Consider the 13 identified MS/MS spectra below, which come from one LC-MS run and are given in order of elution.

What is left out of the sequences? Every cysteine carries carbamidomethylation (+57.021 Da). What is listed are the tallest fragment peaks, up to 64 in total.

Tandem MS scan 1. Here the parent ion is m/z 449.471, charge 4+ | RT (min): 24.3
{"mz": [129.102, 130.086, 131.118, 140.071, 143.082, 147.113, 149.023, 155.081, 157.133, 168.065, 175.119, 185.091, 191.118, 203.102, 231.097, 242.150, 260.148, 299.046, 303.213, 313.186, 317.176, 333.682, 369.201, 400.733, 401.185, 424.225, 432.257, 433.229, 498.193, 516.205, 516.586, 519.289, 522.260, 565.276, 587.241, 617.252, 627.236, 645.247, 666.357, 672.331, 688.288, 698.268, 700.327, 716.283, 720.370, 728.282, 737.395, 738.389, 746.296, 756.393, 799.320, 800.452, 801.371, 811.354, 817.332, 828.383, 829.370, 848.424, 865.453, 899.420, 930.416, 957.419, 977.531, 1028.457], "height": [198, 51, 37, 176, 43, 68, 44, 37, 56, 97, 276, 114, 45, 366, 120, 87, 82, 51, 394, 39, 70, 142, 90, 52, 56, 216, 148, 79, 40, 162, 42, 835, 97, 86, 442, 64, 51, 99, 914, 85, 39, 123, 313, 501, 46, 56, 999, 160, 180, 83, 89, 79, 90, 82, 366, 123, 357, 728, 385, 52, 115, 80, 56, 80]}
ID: TEDRDEALQAFSEKR (99%)
Formula: C74H119N23O29
Matched intensity: 63%
Bonds covered: 12 of 14
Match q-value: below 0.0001
Explained peaks: [(175.119, "y1"), (203.102, "a2"), (231.097, "b2"), (242.150, "int. LQ"), (260.148, "y4++"), (303.213, "y2"), (313.186, "int. ALQ"), (333.682, "y5++"), (369.201, "y6++"), (424.225, "y7-H2O++"), (432.257, "y3"), (433.229, "y7++"), (516.205, "int. EDRD"), (519.289, "y4"), (522.260, "y13+++"), (565.276, "y14+++"), (617.252, "b5"), (666.357, "y5"), (720.370, "y6-NH3"), (728.282, "b6-H2O"), (737.395, "y6"), (746.296, "b6"), (799.320, "b7-H2O"), (817.332, "b7"), (848.424, "y7-NH3"), (865.453, "y7"), (930.416, "b8")]

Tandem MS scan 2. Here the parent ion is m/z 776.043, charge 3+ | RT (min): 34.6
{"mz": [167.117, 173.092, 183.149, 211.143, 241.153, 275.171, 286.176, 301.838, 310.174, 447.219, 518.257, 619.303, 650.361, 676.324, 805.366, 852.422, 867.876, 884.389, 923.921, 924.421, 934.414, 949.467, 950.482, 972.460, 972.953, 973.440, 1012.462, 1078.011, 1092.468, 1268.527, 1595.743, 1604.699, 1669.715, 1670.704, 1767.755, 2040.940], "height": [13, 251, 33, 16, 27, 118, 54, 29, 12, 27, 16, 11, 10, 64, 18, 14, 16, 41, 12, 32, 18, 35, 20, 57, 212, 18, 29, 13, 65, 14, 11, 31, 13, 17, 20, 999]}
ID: TALPPLEGRPSDASEEGTAGDGAK (99%)
Formula: C96H156N28O39
Matched intensity: 74%
Bonds covered: 12 of 23
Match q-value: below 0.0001
Explained peaks: [(173.092, "b2"), (183.149, "int. LP-CO"), (211.143, "int. LP"), (275.171, "y3"), (286.176, "b3"), (447.219, "y5"), (518.257, "y6"), (619.303, "y7"), (650.361, "int. PPLEGR"), (676.324, "y8"), (805.366, "y9"), (923.921, "y19++"), (934.414, "y10"), (1012.462, "y21-NH3++"), (1092.468, "y12"), (1604.699, "y17"), (2040.940, "y21")]

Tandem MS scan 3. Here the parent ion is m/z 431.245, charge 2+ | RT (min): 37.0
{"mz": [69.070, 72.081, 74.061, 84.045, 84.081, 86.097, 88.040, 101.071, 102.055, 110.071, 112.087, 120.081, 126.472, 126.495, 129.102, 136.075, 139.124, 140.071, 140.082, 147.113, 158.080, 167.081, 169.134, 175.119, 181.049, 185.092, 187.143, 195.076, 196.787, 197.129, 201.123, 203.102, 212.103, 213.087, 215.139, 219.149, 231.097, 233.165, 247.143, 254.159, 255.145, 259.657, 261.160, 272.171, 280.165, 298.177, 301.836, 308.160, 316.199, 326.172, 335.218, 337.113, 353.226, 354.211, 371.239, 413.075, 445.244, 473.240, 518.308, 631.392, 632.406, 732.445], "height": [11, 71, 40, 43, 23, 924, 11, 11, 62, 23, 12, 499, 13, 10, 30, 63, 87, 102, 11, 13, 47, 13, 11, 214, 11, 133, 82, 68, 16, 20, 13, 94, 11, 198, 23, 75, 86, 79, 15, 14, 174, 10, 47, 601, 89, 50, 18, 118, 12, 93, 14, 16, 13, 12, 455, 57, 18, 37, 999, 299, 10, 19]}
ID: ETIFVPR (99%)
Formula: C40H64N10O11
Matched intensity: 83%
Bonds covered: 6 of 6
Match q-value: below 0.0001
Explained peaks: [(72.081, "immonium V"), (74.061, "immonium T"), (84.045, "immonium E-H2O"), (86.097, "immonium L/I"), (102.055, "a1"), (112.087, "immonium R-NH3"), (120.081, "immonium F"), (169.134, "int. VP-CO"), (175.119, "y1"), (187.143, "int. TI-CO"), (197.129, "int. VP"), (203.102, "a2"), (213.087, "b2-H2O"), (215.139, "int. TI"), (219.149, "int. FV-CO"), (231.097, "b2"), (233.165, "int. IF-CO"), (247.143, "int. FV"), (254.159, "y2-H2O"), (255.145, "y2-NH3"), (259.657, "y4++"), (261.160, "int. IF"), (272.171, "y2"), (316.199, "y5++"), (326.172, "b3-H2O"), (353.226, "y3-H2O"), (354.211, "y3-NH3"), (371.239, "y3"), (473.240, "b4-H2O"), (518.308, "y4"), (631.392, "y5"), (732.445, "y6")]

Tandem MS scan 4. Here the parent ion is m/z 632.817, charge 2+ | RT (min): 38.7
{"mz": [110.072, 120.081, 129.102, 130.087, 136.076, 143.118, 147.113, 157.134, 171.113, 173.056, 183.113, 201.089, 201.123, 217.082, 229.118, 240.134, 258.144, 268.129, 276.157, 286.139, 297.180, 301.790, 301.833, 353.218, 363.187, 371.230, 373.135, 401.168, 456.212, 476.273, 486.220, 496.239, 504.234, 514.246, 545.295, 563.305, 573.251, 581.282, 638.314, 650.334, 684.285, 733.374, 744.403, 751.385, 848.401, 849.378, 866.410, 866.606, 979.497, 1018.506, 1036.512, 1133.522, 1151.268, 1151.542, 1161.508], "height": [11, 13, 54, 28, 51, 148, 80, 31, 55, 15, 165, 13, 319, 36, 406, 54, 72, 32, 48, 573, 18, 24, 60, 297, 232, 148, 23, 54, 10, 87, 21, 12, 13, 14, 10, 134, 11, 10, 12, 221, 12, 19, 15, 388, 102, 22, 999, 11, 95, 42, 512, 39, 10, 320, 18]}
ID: LDGLDTSSLSEK (99%)
Formula: C52H89N13O23
Matched intensity: 83%
Bonds covered: 11 of 11
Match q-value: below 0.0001
Explained peaks: [(129.102, "y1-H2O"), (130.087, "y1-NH3"), (143.118, "int. GL-CO"), (147.113, "y1"), (171.113, "int. GL"), (173.056, "int. DG"), (201.123, "a2"), (217.082, "int. DT"), (229.118, "b2"), (258.144, "a3"), (268.129, "b3-H2O"), (276.157, "y2"), (286.139, "b3"), (363.187, "y3"), (401.168, "int. DGLD"), (476.273, "y4"), (496.239, "b5-H2O"), (514.246, "b5"), (545.295, "y5-H2O"), (563.305, "y5"), (650.334, "y6"), (733.374, "y7-H2O"), (751.385, "y7"), (848.401, "y8-H2O"), (849.378, "y8-NH3"), (866.410, "y8"), (979.497, "y9"), (1018.506, "y10-H2O"), (1036.512, "y10"), (1133.522, "y11-H2O"), (1151.542, "y11")]

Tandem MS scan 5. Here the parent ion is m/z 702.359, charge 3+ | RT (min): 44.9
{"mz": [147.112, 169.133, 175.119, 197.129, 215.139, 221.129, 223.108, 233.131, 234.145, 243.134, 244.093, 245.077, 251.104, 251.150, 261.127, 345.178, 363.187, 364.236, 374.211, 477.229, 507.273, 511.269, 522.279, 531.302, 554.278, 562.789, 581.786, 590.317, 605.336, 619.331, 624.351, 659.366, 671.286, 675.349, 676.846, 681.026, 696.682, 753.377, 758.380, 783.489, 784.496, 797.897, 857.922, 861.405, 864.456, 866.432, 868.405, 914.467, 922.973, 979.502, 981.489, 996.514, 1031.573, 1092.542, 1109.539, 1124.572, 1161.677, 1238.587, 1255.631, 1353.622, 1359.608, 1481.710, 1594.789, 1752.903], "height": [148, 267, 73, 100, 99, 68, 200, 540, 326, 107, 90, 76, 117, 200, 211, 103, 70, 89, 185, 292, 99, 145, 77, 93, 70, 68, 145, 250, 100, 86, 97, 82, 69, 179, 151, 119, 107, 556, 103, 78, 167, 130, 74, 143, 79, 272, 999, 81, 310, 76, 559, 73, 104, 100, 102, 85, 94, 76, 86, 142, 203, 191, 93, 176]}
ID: M[Oxidation]ILHLKDEQLDYLNESK (99%)
Formula: C92H149N23O31S
Matched intensity: 71%
Bonds covered: 16 of 16
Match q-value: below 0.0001
Explained peaks: [(147.112, "y1"), (197.129, "b2-CH4SO"), (233.131, "a2"), (234.145, "y2"), (244.093, "int. NE"), (245.077, "int. DE"), (251.150, "int. LH"), (261.127, "b2"), (345.178, "y3-H2O"), (363.187, "y3"), (364.236, "int. ILH"), (374.211, "b3"), (477.229, "y4"), (511.269, "b4"), (554.278, "b9-NH3++"), (562.789, "b9++"), (590.317, "y5"), (619.331, "b10++"), (624.351, "b5"), (676.846, "b11++"), (681.026, "precursor-CH4SO+++"), (696.682, "precursor-NH3+++"), (753.377, "y6"), (758.380, "b12++"), (797.897, "y13++"), (857.922, "y14-NH3++"), (866.432, "y14++"), (868.405, "y7"), (914.467, "y15-NH3++"), (922.973, "y15++"), (979.502, "y16++"), (981.489, "y8"), (996.514, "b8"), (1109.539, "y9"), (1124.572, "b9"), (1238.587, "y10"), (1353.622, "y11"), (1481.710, "y12"), (1594.789, "y13")]

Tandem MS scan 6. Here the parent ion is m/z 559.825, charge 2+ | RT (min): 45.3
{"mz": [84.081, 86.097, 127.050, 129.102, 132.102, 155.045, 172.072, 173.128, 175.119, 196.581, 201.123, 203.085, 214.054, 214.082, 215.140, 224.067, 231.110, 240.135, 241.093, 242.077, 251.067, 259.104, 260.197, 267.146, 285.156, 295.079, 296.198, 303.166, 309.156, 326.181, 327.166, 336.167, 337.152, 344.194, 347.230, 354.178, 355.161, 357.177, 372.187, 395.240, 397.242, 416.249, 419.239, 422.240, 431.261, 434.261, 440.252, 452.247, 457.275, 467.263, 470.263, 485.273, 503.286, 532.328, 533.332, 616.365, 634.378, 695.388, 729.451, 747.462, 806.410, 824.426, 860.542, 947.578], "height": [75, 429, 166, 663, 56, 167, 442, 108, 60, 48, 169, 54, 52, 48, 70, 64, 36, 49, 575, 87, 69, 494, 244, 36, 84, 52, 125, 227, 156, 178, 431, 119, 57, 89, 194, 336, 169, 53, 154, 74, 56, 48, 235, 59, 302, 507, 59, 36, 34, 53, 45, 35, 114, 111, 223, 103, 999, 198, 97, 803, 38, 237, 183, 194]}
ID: GNSLITVSSKL (99%)
Formula: C48H87N13O17
Matched intensity: 65%
Bonds covered: 9 of 10
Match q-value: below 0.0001
Explained peaks: [(84.081, "immonium K-NH3"), (86.097, "immonium L/I"), (132.102, "y1"), (155.045, "b2-NH3"), (172.072, "b2"), (173.128, "int. SL-CO"), (201.123, "int. SL"), (215.140, "int. IT"), (231.110, "a3"), (241.093, "b3-H2O"), (242.077, "b3-NH3"), (259.104, "b3"), (260.197, "y2"), (285.156, "int. SSK-H2O"), (303.166, "int. SSK"), (344.194, "a4"), (347.230, "y3"), (354.178, "b4-H2O"), (355.161, "b4-NH3"), (372.187, "b4"), (416.249, "y4-H2O"), (434.261, "y4"), (457.275, "a5"), (467.263, "b5-H2O"), (485.273, "b5"), (533.332, "y5"), (616.365, "y6-H2O"), (634.378, "y6"), (729.451, "y7-H2O"), (747.462, "y7"), (860.542, "y8"), (947.578, "y9")]

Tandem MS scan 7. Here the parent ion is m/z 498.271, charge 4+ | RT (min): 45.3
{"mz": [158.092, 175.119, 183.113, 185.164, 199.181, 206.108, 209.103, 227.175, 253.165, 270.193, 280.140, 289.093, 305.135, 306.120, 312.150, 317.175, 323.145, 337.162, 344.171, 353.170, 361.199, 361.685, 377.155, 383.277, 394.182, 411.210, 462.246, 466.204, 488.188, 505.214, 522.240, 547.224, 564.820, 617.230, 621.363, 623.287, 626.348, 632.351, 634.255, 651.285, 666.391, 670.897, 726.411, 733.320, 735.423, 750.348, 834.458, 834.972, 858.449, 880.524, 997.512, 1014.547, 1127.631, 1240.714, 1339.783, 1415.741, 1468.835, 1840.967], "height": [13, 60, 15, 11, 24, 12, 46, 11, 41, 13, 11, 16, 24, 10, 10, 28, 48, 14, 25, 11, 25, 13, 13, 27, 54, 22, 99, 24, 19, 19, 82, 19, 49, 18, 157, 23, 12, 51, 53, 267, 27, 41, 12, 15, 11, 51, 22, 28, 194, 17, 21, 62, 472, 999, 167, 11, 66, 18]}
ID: NAHAQEVLLRPEGITWR (99%)
Formula: C88H140N28O25
Matched intensity: 84%
Bonds covered: 13 of 16
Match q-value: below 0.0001
Explained peaks: [(158.092, "a2"), (175.119, "y1"), (199.181, "int. LL-CO"), (209.103, "int. AH"), (227.175, "int. LL"), (270.193, "int. LR"), (280.140, "int. AHA"), (305.135, "b3-H2O"), (306.120, "b3-NH3"), (323.145, "b3"), (337.162, "int. HAQ"), (344.171, "y2-NH3"), (361.199, "y2"), (377.155, "b4-NH3"), (383.277, "int. LLR"), (394.182, "b4"), (462.246, "y3"), (466.204, "int. HAQE"), (505.214, "b5-NH3"), (522.240, "b5"), (623.287, "a6"), (632.351, "y5"), (634.255, "b6-NH3"), (651.285, "b6"), (726.411, "y12-NH3++"), (733.320, "b7-NH3"), (750.348, "b7"), (834.458, "y14++"), (858.449, "y7"), (997.512, "y8-NH3"), (1014.547, "y8"), (1127.631, "y9"), (1240.714, "y10"), (1339.783, "y11"), (1415.741, "b13"), (1468.835, "y12")]

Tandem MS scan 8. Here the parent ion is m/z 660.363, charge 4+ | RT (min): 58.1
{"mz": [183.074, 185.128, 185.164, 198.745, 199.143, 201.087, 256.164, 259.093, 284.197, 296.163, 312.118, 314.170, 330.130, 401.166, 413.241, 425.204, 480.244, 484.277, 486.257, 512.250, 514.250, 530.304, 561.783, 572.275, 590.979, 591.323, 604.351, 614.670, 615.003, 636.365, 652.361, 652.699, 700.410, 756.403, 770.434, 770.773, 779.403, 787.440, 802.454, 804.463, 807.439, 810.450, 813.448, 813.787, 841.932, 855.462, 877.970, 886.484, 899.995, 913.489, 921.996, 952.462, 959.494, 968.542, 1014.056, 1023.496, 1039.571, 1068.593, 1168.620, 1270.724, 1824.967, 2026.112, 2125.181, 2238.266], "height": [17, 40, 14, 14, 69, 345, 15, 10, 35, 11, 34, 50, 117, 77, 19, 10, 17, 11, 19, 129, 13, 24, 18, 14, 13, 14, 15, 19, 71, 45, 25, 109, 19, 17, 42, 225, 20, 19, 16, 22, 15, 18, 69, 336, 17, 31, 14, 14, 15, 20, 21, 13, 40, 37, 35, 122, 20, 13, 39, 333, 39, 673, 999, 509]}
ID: AEEALVAIAAGTRDPAQAVSLTATRR (90%)
Formula: C111H192N36O38
Matched intensity: 68%
Bonds covered: 10 of 25
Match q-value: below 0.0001
Explained peaks: [(183.074, "b2-H2O"), (185.128, "int. AL"), (201.087, "b2"), (256.164, "int. AIA"), (259.093, "int. EE"), (284.197, "int. ALV"), (312.118, "b3-H2O"), (314.170, "int. EAL"), (330.130, "b3"), (401.166, "b4"), (413.241, "int. EALV"), (486.257, "a5"), (514.250, "b5"), (604.351, "y5"), (614.670, "y18+++"), (652.361, "y19+++"), (700.410, "y6-NH3"), (770.434, "y23+++"), (787.440, "y7-NH3"), (804.463, "y7"), (813.448, "y24+++"), (1270.724, "y12"), (1824.967, "y18-NH3"), (2026.112, "y20"), (2125.181, "y21"), (2238.266, "y22")]

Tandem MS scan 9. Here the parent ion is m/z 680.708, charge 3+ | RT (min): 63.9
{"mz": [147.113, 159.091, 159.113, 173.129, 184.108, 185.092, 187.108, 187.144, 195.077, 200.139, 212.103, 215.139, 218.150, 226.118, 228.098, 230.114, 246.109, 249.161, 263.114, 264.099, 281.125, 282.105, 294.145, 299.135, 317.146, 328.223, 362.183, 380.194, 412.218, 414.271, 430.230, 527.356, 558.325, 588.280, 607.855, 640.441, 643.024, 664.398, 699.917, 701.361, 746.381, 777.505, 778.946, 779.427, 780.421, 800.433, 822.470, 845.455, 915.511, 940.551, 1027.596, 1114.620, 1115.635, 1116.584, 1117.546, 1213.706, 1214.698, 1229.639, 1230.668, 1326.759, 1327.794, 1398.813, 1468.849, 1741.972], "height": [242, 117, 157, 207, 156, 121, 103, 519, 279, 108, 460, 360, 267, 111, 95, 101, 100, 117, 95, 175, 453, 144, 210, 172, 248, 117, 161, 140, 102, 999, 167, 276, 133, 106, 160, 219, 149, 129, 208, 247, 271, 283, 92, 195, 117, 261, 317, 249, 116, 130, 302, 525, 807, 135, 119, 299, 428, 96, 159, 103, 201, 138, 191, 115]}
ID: NPSVSSAALVSSYHLLPVAK (99%)
Formula: C92H150N24O28
Matched intensity: 48%
Bonds covered: 15 of 19
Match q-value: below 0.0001
Explained peaks: [(147.113, "y1"), (159.113, "y3++"), (184.108, "a2"), (185.092, "int. PS"), (187.108, "int. SV"), (195.077, "b2-NH3"), (200.139, "y2-H2O"), (212.103, "b2"), (218.150, "y2"), (228.098, "int. SSA-H2O"), (230.114, "int. SAA"), (246.109, "int. SSA"), (281.125, "b3-H2O"), (282.105, "b3-NH3"), (299.135, "b3"), (317.146, "int. SSAA"), (380.194, "b4-H2O"), (414.271, "y4"), (527.356, "y5"), (640.441, "y6"), (777.505, "y7"), (940.551, "y8"), (1027.596, "y9"), (1114.620, "y10"), (1213.706, "y11"), (1326.759, "y12"), (1468.849, "y14"), (1741.972, "y17")]

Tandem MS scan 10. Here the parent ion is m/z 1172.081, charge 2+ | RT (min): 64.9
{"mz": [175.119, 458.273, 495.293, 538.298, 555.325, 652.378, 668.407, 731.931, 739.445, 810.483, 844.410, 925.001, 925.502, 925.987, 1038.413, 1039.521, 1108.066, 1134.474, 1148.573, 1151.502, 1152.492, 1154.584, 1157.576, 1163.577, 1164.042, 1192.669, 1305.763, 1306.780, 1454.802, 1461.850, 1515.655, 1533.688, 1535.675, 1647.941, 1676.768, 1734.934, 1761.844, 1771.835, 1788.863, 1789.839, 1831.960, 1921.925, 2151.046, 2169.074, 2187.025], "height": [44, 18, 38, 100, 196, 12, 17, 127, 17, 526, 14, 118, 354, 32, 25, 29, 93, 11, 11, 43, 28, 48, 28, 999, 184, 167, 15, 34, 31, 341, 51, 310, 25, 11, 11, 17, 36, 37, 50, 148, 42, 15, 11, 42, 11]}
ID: ESYDNSADRIPGLDAALPPVSR (99%)
Formula: C100H159N29O36
Matched intensity: 79%
Bonds covered: 13 of 21
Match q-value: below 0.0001
Explained peaks: [(175.119, "y1"), (458.273, "y4"), (538.298, "y5-NH3"), (555.325, "y5"), (668.407, "y6"), (739.445, "y7"), (810.483, "y8"), (925.001, "y18++"), (925.502, "y9"), (1038.413, "b9"), (1134.474, "b10-NH3"), (1151.502, "b10"), (1163.577, "precursor-NH3++"), (1192.669, "y12"), (1305.763, "y13"), (1461.850, "y14"), (1515.655, "b14-H2O"), (1533.688, "b14"), (1647.941, "y16"), (1734.934, "y17"), (1771.835, "b17-NH3"), (1788.863, "b17"), (1831.960, "y18-NH3"), (2151.046, "b21-H2O"), (2169.074, "b21")]

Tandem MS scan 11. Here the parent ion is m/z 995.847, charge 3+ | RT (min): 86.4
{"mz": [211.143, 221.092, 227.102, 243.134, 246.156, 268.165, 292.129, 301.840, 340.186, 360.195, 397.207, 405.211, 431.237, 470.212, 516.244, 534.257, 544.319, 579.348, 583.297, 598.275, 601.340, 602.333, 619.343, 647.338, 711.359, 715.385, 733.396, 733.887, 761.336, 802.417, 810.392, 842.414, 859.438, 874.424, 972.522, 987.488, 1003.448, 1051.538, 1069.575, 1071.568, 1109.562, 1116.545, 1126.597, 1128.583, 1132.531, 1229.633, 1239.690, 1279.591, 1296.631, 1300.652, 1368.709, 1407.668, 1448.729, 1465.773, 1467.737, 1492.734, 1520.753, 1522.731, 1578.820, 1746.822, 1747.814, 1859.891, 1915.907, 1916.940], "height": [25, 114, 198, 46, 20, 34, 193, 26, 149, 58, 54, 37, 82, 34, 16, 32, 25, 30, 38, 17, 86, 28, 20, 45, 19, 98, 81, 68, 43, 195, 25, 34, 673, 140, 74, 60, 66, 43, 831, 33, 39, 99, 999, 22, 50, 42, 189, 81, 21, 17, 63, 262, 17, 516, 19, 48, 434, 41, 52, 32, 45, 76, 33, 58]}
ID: GYALELYQGHFQLPELGPIGSNGLANAR (99%)
Formula: C135H205N37O40
Matched intensity: 85%
Bonds covered: 23 of 27
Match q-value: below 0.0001
Explained peaks: [(211.143, "int. LP"), (221.092, "b2"), (227.102, "int. PE"), (243.134, "int. LE"), (246.156, "y2"), (268.165, "int. LGP"), (292.129, "b3"), (340.186, "int. LPE"), (360.195, "y3"), (397.207, "int. PELG"), (405.211, "b4"), (431.237, "y4"), (470.212, "int. QGHF"), (516.244, "b5-H2O"), (534.257, "b5"), (544.319, "y5"), (601.340, "y6"), (619.343, "a6"), (647.338, "b6"), (715.385, "y7"), (733.396, "y15++"), (802.417, "y8"), (810.392, "b7"), (842.414, "y9-NH3"), (859.438, "y9"), (972.522, "y10"), (1069.575, "y11"), (1109.562, "y12-NH3"), (1126.597, "y12"), (1132.531, "b10"), (1239.690, "y13"), (1279.591, "b11"), (1368.709, "y14"), (1407.668, "b12"), (1448.729, "y15-NH3"), (1465.773, "y15"), (1520.753, "b13"), (1746.822, "b15"), (1747.814, "b15 iso1"), (1916.940, "b17")]

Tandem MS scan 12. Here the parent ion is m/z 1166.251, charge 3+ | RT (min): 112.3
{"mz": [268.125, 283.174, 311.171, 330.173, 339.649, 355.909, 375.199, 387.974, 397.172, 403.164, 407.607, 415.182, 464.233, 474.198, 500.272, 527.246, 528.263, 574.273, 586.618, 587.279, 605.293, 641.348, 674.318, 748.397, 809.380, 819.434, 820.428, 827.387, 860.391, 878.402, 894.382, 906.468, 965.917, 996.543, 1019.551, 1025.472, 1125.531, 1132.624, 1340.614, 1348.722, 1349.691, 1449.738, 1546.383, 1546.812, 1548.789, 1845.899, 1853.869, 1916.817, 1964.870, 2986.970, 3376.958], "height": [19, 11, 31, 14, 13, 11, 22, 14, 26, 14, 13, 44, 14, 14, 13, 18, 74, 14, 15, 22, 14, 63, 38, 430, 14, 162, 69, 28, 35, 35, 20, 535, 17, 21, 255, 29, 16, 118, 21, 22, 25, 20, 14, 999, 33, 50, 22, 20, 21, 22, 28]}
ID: ISFADASWFVTDPNVGSGVPTSELISAPYLAER (90%)
Formula: C159H238N38O51
Matched intensity: 82%
Bonds covered: 12 of 32
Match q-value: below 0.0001
Explained peaks: [(311.171, "int. PNV"), (375.199, "y3"), (415.182, "int. PTSE"), (528.263, "int. PTSEL"), (587.279, "b6-H2O"), (605.293, "b6"), (641.348, "int. PTSELI"), (674.318, "b7-H2O"), (748.397, "y6"), (819.434, "y7"), (860.391, "b8-H2O"), (878.402, "b8"), (906.468, "y8"), (1019.551, "y9"), (1025.472, "b9"), (1132.624, "y10"), (1340.614, "b12"), (1348.722, "y12"), (1546.812, "y14")]

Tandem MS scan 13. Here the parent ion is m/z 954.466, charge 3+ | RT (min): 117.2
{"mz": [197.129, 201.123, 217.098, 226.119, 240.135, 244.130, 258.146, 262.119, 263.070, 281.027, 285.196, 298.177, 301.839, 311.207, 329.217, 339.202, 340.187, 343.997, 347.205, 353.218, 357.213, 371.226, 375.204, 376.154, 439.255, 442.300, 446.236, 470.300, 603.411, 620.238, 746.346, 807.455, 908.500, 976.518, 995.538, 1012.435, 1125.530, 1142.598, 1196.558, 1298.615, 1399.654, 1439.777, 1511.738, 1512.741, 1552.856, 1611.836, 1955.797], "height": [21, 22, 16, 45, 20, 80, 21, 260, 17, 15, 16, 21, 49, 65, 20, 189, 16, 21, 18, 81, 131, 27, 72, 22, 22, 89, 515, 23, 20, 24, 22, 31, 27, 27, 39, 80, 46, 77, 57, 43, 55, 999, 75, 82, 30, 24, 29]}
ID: FNLM[Oxidation]DFAGPLEVLTTALHEANDPSSR (90%)
Formula: C125H193N33O42S
Matched intensity: 42%
Bonds covered: 8 of 25
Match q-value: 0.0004
Explained peaks: [(226.119, "int. AGP"), (262.119, "b2"), (339.202, "int. AGPL"), (340.187, "int. PLE"), (347.205, "a3"), (375.204, "b3"), (376.154, "int. LM[Oxidation]D"), (439.255, "int. PLEV"), (446.236, "y4"), (620.238, "b5-NH3"), (746.346, "y7"), (1012.435, "y9"), (1125.530, "y10"), (1196.558, "y11"), (1511.738, "y14"), (1512.741, "y14 iso1")]
Looks chimeric with: GVSLLPSLFSTFSLALEK (2+, m/z 955.04): b3 244.130, b4 357.213, b5 470.300, y9 995.538, y13 1439.777, y14 1552.856

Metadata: Sample species: Sordaria macrospora. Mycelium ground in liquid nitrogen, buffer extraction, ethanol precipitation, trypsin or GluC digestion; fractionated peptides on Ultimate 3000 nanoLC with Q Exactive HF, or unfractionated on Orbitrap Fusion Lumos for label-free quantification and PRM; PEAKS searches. Recorded for this sample: strain: R19027 (wild type); genotype: wild type; genome: PRJNA391581; material: mycelium; time: 7 days; medium: BMM liquid medium; method: trypsin digestion, pH 8. enzyme=trypsin.